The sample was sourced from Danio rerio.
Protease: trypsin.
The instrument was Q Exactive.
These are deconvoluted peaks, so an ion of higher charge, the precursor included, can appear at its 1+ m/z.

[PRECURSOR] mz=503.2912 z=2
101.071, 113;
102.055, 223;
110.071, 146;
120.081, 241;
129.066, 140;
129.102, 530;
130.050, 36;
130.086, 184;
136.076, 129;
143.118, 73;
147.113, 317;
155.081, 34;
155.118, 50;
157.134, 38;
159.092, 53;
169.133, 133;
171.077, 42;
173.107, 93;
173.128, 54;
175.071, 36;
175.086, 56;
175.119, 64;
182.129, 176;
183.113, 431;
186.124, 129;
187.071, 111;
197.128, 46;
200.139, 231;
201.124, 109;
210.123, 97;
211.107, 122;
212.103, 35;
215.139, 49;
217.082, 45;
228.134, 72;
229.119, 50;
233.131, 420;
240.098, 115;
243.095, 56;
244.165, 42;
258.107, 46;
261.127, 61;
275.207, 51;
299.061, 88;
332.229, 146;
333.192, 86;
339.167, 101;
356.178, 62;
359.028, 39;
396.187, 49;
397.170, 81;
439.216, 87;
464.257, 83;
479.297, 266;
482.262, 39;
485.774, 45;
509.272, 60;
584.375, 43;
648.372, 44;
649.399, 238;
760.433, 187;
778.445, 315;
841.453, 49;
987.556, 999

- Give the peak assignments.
  147.113 y1 +K
275.207 y2 +K
332.229 y3 +G
479.297 y4 +F
649.399 y6 +GI
778.445 y7 +E
228.134 b2 +QV
129.102 y1-H2O
130.086 y1-NH3
760.433 y7-H2O
210.123 b2-H2O
211.107 b2-NH3
339.167 b3-H2O
396.187 b4-H2O
397.170 b4-NH3
509.272 b5-H2O
841.453 b8-H2O
101.071 a1
200.139 a2
333.192 internal FGK
102.055 imm. E
120.081 imm. F

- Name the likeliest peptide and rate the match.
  {"QVEGIFGKK": "99%"}

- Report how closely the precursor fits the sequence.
  Computed m/z 503.2900, giving +2.4 ppm error.

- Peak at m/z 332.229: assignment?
  For m/z 332.229, the assignment is y3: the last 3 residues (GKK), charge 1+.

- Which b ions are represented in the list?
  b2.

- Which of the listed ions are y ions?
  y1, y2, y3, y4, y6 and y7.